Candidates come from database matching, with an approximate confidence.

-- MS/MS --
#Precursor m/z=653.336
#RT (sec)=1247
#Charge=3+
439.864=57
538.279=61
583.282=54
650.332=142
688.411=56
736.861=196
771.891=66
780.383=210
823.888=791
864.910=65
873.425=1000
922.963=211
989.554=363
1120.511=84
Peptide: unidentified
Precursor neutral mass: 1956.986 Da

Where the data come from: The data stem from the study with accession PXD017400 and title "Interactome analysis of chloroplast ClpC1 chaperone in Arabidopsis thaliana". The sample material stems from Arabidopsis thaliana. Experimental condition: material: rosette leaf, StrepTactin affinity eluate. The protease used was trypsin. The mass spectrometer used for acquisition was Q Exactive.